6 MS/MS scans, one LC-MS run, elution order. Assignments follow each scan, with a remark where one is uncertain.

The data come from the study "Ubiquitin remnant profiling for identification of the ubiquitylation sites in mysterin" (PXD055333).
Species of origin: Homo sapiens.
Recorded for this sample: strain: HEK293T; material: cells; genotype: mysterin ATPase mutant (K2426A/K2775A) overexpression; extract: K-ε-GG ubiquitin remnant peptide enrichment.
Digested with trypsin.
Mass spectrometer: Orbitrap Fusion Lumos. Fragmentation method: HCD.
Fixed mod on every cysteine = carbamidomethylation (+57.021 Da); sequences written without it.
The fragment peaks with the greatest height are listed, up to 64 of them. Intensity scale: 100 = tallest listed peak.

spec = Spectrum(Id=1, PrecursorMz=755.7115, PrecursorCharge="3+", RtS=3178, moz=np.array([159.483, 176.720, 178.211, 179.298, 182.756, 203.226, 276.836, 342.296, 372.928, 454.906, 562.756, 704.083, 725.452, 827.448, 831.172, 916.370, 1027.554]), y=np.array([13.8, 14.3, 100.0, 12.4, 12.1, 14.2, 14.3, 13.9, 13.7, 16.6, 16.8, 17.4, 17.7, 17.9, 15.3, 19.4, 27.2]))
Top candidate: YQAQSSTEQTLLSPSEK[GG]PR as its M+1 isotope
Estimated confidence: tentative
Peak identities:
827.448 → y6
1027.554 → y8

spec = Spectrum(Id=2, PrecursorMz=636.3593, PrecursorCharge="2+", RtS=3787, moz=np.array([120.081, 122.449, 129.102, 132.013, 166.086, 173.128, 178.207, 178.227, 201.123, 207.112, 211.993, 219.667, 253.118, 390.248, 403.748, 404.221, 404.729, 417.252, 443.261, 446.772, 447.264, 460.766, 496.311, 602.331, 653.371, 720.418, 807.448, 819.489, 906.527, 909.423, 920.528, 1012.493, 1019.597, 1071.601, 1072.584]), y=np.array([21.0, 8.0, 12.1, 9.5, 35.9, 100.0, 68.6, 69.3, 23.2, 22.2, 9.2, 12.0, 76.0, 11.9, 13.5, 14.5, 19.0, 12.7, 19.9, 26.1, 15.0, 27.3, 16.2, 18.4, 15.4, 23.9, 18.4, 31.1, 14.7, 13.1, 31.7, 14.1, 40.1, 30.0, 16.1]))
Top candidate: SLK[GG]QVHLVSF
Estimated confidence: confident
Peak identities:
166.086 → y1
253.118 → y2
602.331 → y5
1071.601 → y8
201.123 → b2
443.261 → b3
807.448 → b6
404.221 → b6²⁺
920.528 → b7
460.766 → b7²⁺
1019.597 → b8
447.264 → y4-H2O
173.128 → a2
120.081 → immonium F

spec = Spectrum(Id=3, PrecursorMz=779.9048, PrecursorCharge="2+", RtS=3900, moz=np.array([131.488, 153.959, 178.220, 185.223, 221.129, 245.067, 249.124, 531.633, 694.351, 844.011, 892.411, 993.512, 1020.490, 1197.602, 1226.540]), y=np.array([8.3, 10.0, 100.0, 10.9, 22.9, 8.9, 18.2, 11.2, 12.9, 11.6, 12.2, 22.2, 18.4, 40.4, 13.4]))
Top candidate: TFLGFGK[GG]QYVER
Estimated confidence: fairly confident
Peak identities:
694.351 → y5
1197.602 → y9
249.124 → b2
993.512 → b8
221.129 → a2

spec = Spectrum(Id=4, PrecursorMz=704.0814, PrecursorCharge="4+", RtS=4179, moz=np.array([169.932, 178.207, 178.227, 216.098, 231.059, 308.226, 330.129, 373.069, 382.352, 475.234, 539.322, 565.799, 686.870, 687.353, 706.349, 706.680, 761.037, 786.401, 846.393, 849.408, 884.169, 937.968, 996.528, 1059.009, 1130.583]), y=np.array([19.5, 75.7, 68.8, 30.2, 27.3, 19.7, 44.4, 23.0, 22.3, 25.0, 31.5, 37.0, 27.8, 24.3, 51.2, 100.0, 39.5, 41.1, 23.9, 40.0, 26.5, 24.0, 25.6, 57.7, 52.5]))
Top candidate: DDVFGYPQQFEDK[GG]PALSK[GG]TEDR
Estimated confidence: doubtful
Peak identities:
849.408 → y6
1130.583 → y9
565.799 → y9²⁺
686.870 → y10²⁺
1059.009 → y16²⁺
706.349 → y16³⁺
231.059 → b2
330.129 → b3
706.680 → y16³⁺ 13C

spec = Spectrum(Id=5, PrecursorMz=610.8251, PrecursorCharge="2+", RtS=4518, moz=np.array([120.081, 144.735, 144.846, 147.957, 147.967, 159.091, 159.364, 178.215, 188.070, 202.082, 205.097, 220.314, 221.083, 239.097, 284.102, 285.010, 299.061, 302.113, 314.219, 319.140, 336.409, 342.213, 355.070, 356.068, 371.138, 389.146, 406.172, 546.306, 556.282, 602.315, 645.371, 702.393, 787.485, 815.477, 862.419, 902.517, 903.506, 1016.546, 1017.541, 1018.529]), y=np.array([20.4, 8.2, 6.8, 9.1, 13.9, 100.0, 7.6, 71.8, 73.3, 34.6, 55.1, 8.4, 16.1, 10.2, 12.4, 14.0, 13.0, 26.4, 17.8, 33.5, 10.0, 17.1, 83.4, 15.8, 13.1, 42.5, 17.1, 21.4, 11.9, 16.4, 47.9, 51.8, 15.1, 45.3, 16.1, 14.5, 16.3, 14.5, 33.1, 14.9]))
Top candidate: K[GG]VGFVGISNW
Estimated confidence: confident
Peak identities:
205.097 → y1
319.140 → y2
406.172 → y3
342.213 → b2
546.306 → b4
645.371 → b5
702.393 → b6
815.477 → b7
902.517 → b8
1016.546 → b9
302.113 → y2-NH3
389.146 → y3-NH3
314.219 → a2
787.485 → a7
602.315 → precursor-NH3²⁺
202.082 → SN internal
120.081 → immonium F
159.091 → immonium W

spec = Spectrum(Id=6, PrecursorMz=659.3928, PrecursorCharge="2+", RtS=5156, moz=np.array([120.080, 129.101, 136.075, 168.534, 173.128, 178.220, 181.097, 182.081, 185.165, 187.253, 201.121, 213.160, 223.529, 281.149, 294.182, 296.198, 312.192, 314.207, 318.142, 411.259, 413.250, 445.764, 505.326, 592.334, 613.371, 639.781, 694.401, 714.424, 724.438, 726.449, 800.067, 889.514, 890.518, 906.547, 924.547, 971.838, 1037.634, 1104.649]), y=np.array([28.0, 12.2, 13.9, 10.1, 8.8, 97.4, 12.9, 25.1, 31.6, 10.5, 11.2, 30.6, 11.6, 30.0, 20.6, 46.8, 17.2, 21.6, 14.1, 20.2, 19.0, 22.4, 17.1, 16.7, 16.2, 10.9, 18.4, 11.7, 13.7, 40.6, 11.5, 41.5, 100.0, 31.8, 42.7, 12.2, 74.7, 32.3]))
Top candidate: LSLK[GG]GIPTLVY
Estimated confidence: confident
Peak identities:
182.081 → y1
281.149 → y2
592.334 → y5
201.121 → b2
314.207 → b3
613.371 → b5
726.449 → b6
924.547 → b8
1037.634 → b9
296.198 → b3-H2O
906.547 → b8-H2O
173.128 → a2
294.182 → IPT-H2O internal
312.192 → IPT internal
411.259 → PTLV internal
413.250 → LK[GG]G internal
136.075 → immonium Y